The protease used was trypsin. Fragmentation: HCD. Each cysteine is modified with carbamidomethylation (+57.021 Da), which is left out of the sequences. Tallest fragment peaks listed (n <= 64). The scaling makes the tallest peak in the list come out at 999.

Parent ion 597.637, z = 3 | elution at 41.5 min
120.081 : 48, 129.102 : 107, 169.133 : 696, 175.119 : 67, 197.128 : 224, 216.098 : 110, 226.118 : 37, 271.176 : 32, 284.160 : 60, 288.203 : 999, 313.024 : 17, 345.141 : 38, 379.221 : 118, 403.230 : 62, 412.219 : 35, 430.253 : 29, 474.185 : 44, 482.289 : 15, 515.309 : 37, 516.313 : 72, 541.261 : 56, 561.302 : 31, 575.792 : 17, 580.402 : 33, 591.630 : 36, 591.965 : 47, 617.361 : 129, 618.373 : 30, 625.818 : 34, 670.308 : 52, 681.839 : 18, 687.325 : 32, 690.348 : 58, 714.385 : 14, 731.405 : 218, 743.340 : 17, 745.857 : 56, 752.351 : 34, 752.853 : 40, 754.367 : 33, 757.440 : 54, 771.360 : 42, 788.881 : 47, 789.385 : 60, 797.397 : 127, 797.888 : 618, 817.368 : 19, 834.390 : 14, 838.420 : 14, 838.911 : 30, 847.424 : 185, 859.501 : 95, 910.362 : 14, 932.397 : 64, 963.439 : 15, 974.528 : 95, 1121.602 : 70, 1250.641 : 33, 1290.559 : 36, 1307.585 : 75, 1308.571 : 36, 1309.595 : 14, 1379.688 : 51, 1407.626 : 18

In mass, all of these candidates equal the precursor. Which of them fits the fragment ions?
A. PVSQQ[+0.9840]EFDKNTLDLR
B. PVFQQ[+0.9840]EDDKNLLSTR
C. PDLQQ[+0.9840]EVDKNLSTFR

A fits best. b and y ions matched: 26 for A, 4 for B and 2 for C.

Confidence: confident, 99%
Fragment assignments: y1 +R (175.119) | y2 +L (288.203) | y3 +D (403.230) | y4 +L (516.313) | y5 +T (617.361) | y6 +N (731.405) | y7 +K (859.501) | y7++ (430.253) | y8 +D (974.528) | y9 +F (1121.602) | y9++ (561.302) | y10 +E (1250.641) | y10++ (625.818) | y11 +Q[+0.9840] (1379.688) | y11++ (690.348) | y12++ +Q (754.367) | y13++ +S (797.888) | y14++ +V (847.424) | b2 +PV (197.128) | b3 +S (284.160) | b4 +Q (412.219) | b5 +Q[+0.9840] (541.261) | b6 +E (670.308) | b7 +F (817.368) | b8 +D (932.397) | b13++ (752.351) | y2-NH3 (271.176) | y6-NH3 (714.385) | y12-NH3++ (745.857) | y13-H2O++ (788.881) | y13-NH3++ (789.385) | y14-H2O++ (838.420) | y14-NH3++ (838.911) | b13-H2O++ (743.340) | a2 (169.133) | parent-H2O+++ (591.630) | parent-NH3+++ (591.965) | internal SQ (216.098) | internal SQQ[+0.9840] (345.141) | internal SQQ[+0.9840]E (474.185) | imm(F) (120.081) | b13++ M+1 (752.853)